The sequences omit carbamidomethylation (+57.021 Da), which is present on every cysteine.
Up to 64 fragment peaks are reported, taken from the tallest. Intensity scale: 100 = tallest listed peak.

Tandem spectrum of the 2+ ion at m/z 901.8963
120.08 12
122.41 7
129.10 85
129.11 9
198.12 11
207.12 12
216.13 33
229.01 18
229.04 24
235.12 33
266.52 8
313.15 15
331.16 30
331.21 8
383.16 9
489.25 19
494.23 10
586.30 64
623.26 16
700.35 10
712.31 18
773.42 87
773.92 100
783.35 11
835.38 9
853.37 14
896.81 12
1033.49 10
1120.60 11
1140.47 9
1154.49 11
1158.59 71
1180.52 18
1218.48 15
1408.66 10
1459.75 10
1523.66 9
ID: SKDYEFM(+15.99)WNPHLGY
Posterior probability: 0.85
Not ruled out: SKDYEFMW(+15.99)NPHLGY 0.10
The peaks do not settle the modification site.
Calculated mass: 1801.7770 Da; Mass error: +0.6 ppm; Share of listed intensity explained: 29%; Cleavages seen: 6 of 13; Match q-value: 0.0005; Protein's organism: Homo sapiens
Fragment assignments for the leading candidate: 489.25 (y4) | 586.30 (y5 +P) | 1180.52 (y9) | 216.13 (b2 +SK) | 331.16 (b3 +D) | 494.23 (b4 +Y) | 623.26 (b5 +E) | 1523.66 (y12-CH4SO) | 198.12 (b2-H2O) | 313.15 (b3-H2O) | 853.37 (b7-CH4SO) | 120.08 (immonium F)

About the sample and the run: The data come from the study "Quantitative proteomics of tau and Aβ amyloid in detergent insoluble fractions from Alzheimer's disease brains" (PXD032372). The sample was prepared from Homo sapiens. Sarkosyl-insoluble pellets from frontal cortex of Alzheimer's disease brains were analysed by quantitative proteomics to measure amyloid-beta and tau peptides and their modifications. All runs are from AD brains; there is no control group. Sample conditions: material: frontal cortex; clinical group: Alzheimer's disease. Cleaved with trypsin. Data were collected with HCD fragmentation on Orbitrap Eclipse.